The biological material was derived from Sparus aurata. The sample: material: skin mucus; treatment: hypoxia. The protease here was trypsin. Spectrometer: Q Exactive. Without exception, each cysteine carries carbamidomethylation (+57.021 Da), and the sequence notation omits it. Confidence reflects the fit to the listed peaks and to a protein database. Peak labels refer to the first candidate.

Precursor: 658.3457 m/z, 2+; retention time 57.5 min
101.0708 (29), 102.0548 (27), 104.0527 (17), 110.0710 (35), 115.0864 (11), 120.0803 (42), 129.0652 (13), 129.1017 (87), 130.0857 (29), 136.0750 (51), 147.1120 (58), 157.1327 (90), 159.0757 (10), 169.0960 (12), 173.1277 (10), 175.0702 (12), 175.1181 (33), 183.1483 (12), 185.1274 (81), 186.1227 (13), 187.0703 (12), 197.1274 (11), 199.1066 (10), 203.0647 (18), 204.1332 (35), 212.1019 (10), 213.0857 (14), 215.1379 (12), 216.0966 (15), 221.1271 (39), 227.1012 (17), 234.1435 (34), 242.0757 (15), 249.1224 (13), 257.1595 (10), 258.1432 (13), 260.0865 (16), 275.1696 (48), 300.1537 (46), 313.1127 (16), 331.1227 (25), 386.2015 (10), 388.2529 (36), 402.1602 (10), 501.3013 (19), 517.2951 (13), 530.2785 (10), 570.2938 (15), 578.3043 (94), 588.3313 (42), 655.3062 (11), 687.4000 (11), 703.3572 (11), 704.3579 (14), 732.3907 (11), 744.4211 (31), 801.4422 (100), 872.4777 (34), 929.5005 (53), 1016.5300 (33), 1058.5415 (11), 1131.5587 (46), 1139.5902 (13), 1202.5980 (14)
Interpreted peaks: 147.11 (y1 +K), 204.13 (y2 +G), 275.17 (y3 +A), 388.25 (y4 +L), 517.30 (y5 +E), 588.33 (y6 +A), 687.40 (y7 +V), 744.42 (y8 +G), 801.44 (y9 +G), 872.48 (y10 +A), 929.50 (y11 +G), 1016.53 (y12 +S), 1131.56 (y13 +D), 1202.60 (y14 +A), 185.13 (b2 +LA), 300.15 (b3 +D), 129.10 (y1-18), 130.09 (y1-17), 186.12 (y2-18), 257.16 (y3-18), 258.14 (y3-17), 157.13 (a2), 101.07 (internal GA-28), 129.07 (internal GA), 159.08 (internal AD-28), 175.07 (internal DS-28), 187.07 (internal AD), 203.06 (internal DS), 216.10 (internal SGA), 242.08 (internal DSG-18), 260.09 (internal DSG), 331.12 (internal ADSG), 102.05 (imm(E))
Ranking:
1. LADSGAGGVAELAGK | 0.99
Mods: none | Molecular formula: C55H94N16O21 | Calculated monoisotopic mass: 1314.6779 Da | Matched intensity: 64% | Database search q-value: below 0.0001 | Source protein: Drebrin (si:dkey-40c11.2, A0A671Y814) | Position in protein: 45-59 | Protein's organism: Sparus aurata | Neutral mass: 1314.677 Da | Order not fixed by the main ion series: none